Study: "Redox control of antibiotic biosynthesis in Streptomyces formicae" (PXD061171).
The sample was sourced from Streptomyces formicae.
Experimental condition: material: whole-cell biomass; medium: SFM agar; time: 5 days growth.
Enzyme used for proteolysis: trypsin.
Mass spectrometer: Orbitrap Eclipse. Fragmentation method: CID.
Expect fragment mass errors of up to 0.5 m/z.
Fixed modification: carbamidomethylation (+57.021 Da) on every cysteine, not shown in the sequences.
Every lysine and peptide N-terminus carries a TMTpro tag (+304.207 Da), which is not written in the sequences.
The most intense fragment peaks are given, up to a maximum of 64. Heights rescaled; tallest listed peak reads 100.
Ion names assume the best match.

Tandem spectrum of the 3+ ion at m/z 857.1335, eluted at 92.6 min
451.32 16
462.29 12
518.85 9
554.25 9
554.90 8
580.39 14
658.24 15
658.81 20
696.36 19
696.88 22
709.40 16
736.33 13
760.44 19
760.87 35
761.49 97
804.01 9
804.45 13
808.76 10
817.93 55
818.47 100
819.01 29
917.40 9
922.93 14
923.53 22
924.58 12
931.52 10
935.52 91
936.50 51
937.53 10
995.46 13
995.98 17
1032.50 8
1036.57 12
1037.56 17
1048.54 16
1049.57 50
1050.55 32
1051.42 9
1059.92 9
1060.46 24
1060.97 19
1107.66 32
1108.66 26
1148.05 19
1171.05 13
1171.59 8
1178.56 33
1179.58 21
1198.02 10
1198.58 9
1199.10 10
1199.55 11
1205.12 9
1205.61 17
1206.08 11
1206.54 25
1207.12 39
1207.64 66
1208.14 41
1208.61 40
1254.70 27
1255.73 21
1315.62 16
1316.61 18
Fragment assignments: 451.32 y1, 580.39 y2, 709.40 y3, 935.52 y5, 1049.57 y6, 1178.56 y7, 1315.62 y8, 658.81 y8++, 760.44 b5, 923.53 b6, 1036.57 b7, 1107.66 b8, 554.25 b8++, 1254.70 b9, 696.88 b10++, 760.87 b11++, 817.93 b12++, 995.98 b15++, 1059.92 b16++, 924.58 b6 isotope, 936.50 y5 isotope, 1050.55 y6 isotope, 1108.66 b8 isotope, 1179.58 y7 isotope, 1255.73 b9 isotope
Proposed sequence: ALSLAYLAFHENPEEEK (0.99)
PTMs: only the fixed ones; Molecular formula: C105[13C]14H183N23[15N]4O35; Monoisotopic mass: 2568.3721 Da; Error: +2.6 ppm; Species: Streptomyces formicae; Order taken from the database: A1-A5, P13-E14